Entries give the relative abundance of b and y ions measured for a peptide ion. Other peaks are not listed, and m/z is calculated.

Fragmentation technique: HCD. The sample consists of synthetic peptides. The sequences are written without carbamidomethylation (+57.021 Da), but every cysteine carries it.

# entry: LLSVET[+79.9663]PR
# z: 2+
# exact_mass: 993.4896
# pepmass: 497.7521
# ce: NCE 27
m/e, rel. int., Ion
175.119, 6, y1+
227.175, 29, b2+
272.172, 37, y2+
314.207, 5, b3+
341.152, 1, y5++
441.210, 3, y7++
453.186, 2, y3+
582.228, 12, y4+
681.297, 10, y5+
768.329, 100, y6+
881.413, 10, y7+
END

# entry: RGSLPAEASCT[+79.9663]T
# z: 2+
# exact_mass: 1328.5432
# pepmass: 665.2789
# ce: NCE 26
m/e, rel. int., Ion
120.066, 4, y1+
214.130, 2, b2+
301.080, 10, y2+
301.162, 3, b3+
356.193, 20, b7++
391.711, 32, b8++
414.246, 78, b4+
435.227, 30, b9++
461.110, 25, y3+
515.243, 2, b10++
548.142, 41, y4+
582.336, 30, b6+
619.179, 18, y5+
711.378, 82, b7+
748.222, 7, y6+
782.416, 100, b8+
869.448, 96, b9+
916.312, 36, y8+
1029.478, 63, b10+
END

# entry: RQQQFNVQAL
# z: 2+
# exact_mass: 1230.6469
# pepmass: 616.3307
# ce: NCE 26
m/e, rel. int., Ion
132.102, 20, y1+
203.139, 46, y2+
285.167, 6, b2+
331.198, 21, y3+
344.680, 7, b5++
401.701, 47, b6++
413.226, 17, b3+
430.266, 6, y4+
451.236, 92, b7++
515.265, 26, b8++
541.284, 32, b4+
544.309, 3, y5+
550.783, 84, b9++
688.353, 37, b5+
802.395, 93, b6+
901.464, 100, b7+
1029.522, 89, b8+
1100.560, 14, b9+
END

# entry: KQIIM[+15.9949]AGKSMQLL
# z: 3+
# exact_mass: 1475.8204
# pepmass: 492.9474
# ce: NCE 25
m/e, rel. int., Ion
132.102, 72, y1+
245.186, 30, y2+
257.161, 3, b2+
315.686, 14, b5++
351.204, 3, b6++
370.245, 11, b3+
483.329, 24, b4+
487.279, 9, b9++
504.285, 1, y4+
552.799, 23, b10++
591.317, 2, y5+
616.828, 100, b11++
630.364, 12, b5+
673.370, 79, b12++
674.870, 2, y12++
701.401, 9, b6+
758.423, 4, b7+
776.433, 3, y7+
847.471, 4, y8+
886.518, 3, b8+
END

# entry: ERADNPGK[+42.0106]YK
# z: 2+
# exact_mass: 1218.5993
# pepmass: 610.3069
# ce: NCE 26
m/e, rel. int., Ion
147.113, 39, y1+
286.151, 10, b2+
310.176, 81, y2+
357.188, 1, b3+
455.723, 34, b8++
472.215, 82, b4+
480.282, 9, y3+
537.254, 8, b9++
545.786, 100, y9++
586.258, 50, b5+
634.356, 56, y5+
683.311, 4, b6+
740.332, 17, b7+
748.399, 60, y6+
863.426, 4, y7+
910.438, 91, b8+
934.463, 12, y8+
1073.501, 43, b9+
END

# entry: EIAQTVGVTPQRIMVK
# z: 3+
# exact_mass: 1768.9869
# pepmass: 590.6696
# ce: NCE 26
m/e, rel. int., Ion
147.113, 8, y1+
243.134, 17, b2+
246.181, 5, y2+
314.171, 3, b3+
436.263, 3, y7++
486.787, 14, y8++
536.321, 3, y9++
564.832, 67, y10++
614.366, 42, y11++
664.890, 74, y12++
728.919, 26, y13++
764.437, 100, y14++
871.518, 9, y7+
972.566, 3, y8+
END

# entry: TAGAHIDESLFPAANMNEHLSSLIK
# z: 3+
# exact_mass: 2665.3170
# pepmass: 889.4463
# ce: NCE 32
m/e, rel. int., Ion
147.113, 32, y1+
173.092, 5, b2+
230.114, 8, b3+
260.197, 18, y2+
301.151, 4, b4+
373.281, 4, y3+
399.248, 5, y7++
438.210, 41, b5+
441.701, 7, b9++
460.313, 8, y4+
463.769, 2, y8++
498.243, 7, b10++
520.790, 3, y9++
547.345, 24, y5+
551.294, 31, b6+
571.777, 5, b11++
586.311, 10, y10++
620.304, 8, b12++
643.332, 13, y11++
655.822, 3, b13++
660.429, 20, y6+
666.321, 19, b7+
678.851, 14, y12++
691.341, 4, b14++
714.369, 4, y13++
762.896, 74, y14++
795.363, 26, b8+
797.488, 26, y7+
813.883, 3, b16++
836.430, 17, y15++
882.395, 55, b9+
926.531, 10, y8+
936.488, 3, y17++
995.479, 77, b10+
1003.955, 5, b19++
1040.573, 27, y9+
1104.013, 3, b21++
1142.548, 100, b11+
1147.529, 3, b22++
1171.614, 17, y10+
1239.600, 3, b12+
1260.613, 3, b24++
1285.657, 30, y11+
1310.638, 4, b13+
1356.694, 19, y12+
1381.675, 3, b14+
1427.731, 12, y13+
1495.718, 3, b15+
1524.784, 42, y14+
1671.852, 3, y15+
END

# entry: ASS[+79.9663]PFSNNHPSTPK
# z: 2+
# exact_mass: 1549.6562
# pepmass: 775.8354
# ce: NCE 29
m/e, rel. int., Ion
147.113, 3, y1+
159.076, 2, b2+
244.166, 26, y2+
326.075, 6, b3+
345.213, 5, y3+
432.245, 2, y4+
491.241, 5, y9++
529.298, 36, y5+
564.775, 4, y10++
613.302, 100, y11++
666.357, 6, y6+
696.801, 9, y12++
740.317, 2, y13++
780.400, 4, y7+
894.443, 8, y8+
981.475, 31, y9+
1022.373, 8, b9+
1128.543, 4, y10+
1225.596, 16, y11+
1307.505, 2, b12+
END

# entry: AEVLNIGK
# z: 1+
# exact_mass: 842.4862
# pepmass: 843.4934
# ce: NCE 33
m/e, rel. int., Ion
147.113, 5, y1+
201.087, 52, b2+
204.134, 29, y2+
300.155, 100, b3+
317.218, 38, y3+
413.239, 30, b4+
431.261, 48, y4+
527.282, 45, b5+
544.345, 30, y5+
640.366, 25, b6+
643.414, 16, y6+
697.388, 2, b7+
END

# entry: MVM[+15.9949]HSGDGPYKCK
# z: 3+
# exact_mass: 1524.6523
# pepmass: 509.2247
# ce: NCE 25
m/e, rel. int., Ion
231.116, 18, b2+
348.181, 6, y5++
376.692, 100, y6++
378.152, 6, b3+
506.232, 12, y9++
574.761, 35, y10++
648.279, 76, y11++
697.813, 29, y12++
774.291, 35, b7+
END

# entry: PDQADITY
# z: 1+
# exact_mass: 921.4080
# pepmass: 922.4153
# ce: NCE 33
m/e, rel. int., Ion
213.087, 14, b2+
283.129, 5, y2+
341.146, 50, b3+
412.183, 26, b4+
527.210, 100, b5+
640.294, 10, b6+
741.341, 5, b7+
END

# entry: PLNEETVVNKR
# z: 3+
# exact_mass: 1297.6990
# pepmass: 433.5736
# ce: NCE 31
m/e, rel. int., Ion
175.119, 20, y1+
209.132, 2, y3++
211.144, 11, b2+
258.666, 14, y4++
303.214, 9, y2+
308.200, 7, y5++
325.187, 14, b3+
358.724, 7, y6++
417.257, 55, y3+
423.246, 6, y7++
454.230, 21, b4+
487.767, 8, y8++
516.325, 100, y4+
544.788, 32, y9++
583.272, 19, b5+
601.330, 24, y10++
615.394, 35, y5+
684.320, 18, b6+
716.441, 30, y6+
783.388, 2, b7+
845.484, 18, y7+
974.527, 8, y8+
1088.569, 2, y9+
END

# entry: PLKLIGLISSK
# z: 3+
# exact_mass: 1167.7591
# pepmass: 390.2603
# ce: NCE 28
m/e, rel. int., Ion
147.113, 30, y1+
211.144, 12, b2+
217.634, 11, y4++
226.665, 4, b4++
234.145, 29, y2+
274.176, 4, y5++
283.207, 13, b5++
311.718, 5, b6++
321.177, 100, y3+
339.239, 16, b3+
368.260, 11, b7++
424.802, 2, b8++
434.261, 88, y4+
452.323, 27, b4+
479.818, 21, y9++
536.360, 17, y10++
547.345, 19, y5+
565.407, 7, b5+
604.366, 95, y6+
622.429, 26, b6+
717.451, 16, y7+
735.513, 36, b7+
830.535, 25, y8+
848.597, 1, b8+
END